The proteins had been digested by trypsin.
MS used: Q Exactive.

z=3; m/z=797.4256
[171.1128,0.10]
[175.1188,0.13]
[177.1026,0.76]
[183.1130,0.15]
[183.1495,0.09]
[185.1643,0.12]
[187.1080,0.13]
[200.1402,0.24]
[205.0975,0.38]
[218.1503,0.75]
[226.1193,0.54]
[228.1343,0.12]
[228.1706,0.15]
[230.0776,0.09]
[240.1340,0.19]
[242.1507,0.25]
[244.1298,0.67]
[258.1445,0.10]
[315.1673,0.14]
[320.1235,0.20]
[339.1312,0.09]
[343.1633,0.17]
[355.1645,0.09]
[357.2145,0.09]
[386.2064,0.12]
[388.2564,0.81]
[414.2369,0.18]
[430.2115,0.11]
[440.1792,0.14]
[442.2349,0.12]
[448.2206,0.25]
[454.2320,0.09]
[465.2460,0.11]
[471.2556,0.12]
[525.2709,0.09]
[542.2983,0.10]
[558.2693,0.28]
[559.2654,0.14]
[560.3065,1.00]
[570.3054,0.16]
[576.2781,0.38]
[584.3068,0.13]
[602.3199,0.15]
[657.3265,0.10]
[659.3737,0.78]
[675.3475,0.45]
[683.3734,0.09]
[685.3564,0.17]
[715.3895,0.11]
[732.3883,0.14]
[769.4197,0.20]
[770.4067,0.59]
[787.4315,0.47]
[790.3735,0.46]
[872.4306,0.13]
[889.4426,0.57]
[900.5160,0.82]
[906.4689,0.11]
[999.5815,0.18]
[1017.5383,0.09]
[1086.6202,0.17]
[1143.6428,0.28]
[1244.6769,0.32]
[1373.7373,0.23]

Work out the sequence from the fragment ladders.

Given a precursor m/z of 797.4256 and a charge of 3+, the neutral mass equals 2389.255 Da.

y ladder from the C-terminus, baseline water + proton = 19.018:
y2 218.1503: +199.1325 = perhaps A + K (order unknown)
y4 388.2564: +170.1061 = perhaps A + V, or G + L/I (order unknown)
y6 560.3065: +172.0501 = perhaps D + G (order unknown)
y7 659.3737: +99.0672 = V
y8 787.4315: +128.0578 = Q
y9 900.5160: +113.0845 = L/I
y10 999.5815: +99.0655 = V
y11 1086.6202: +87.0387 = S
y12 1143.6428: +57.0226 = G
y13 1244.6769: +101.0341 = T
y14 1373.7373: +129.0604 = E
Remainder from the last y ion to MH+: 1016.52 = an unread stretch

b-ion ladder, read starting at the N-terminus, from a single proton (1.007):
b2 205.0975: +204.0902 = perhaps F + G (order unknown)
b3 320.1235: +115.0260 = D
b4 448.2206: +128.0971 = K
b5 576.2781: +128.0575 = Q
b6 675.3475: +99.0694 = V
b7 790.3735: +115.0260 = D
b8 889.4426: +99.0691 = V
b9 1017.5383: +128.0957 = K

Result: [204.0902]DKQVDVKETGSVLQV[172.0501][170.1061][199.1325], incomplete where a mass is shown. Any L could be I.

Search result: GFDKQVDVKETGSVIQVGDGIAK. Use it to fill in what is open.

204.0902: GF, 204.090 by calculation
172.0501: GD, 172.048 by calculation
170.1061: GI, 170.106 by calculation
199.1325: AK, 199.132 by calculation
Total: 2389.249 Da calculated, 2389.255 Da from the precursor.

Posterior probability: 99%
Fragment matches: {"171.1128": "int. GI", "177.1026": "a2", "187.1080": "int. SV", "200.1402": "y2-H2O", "205.0975": "b2", "218.1503": "y2", "228.1343": "int. QV", "228.1706": "int. VK", "230.0776": "int. GDG", "240.1340": "int. KE-H2O", "242.1507": "int. IQ", "244.1298": "int. DK", "258.1445": "int. KE", "320.1235": "b3", "343.1633": "int. QVD", "357.2145": "int. VKE", "388.2564": "y4", "430.2115": "b4-H2O", "448.2206": "b4", "471.2556": "int. DKQV", "542.2983": "y6-H2O", "558.2693": "b5-H2O", "560.3065": "y6", "576.2781": "b5", "659.3737": "y7", "675.3475": "b6", "769.4197": "y8-H2O", "770.4067": "y8-NH3", "787.4315": "y8", "790.3735": "b7", "889.4426": "b8", "900.5160": "y9", "999.5815": "y10", "1017.5383": "b9", "1086.6202": "y11", "1143.6428": "y12", "1244.6769": "y13", "1373.7373": "y14"}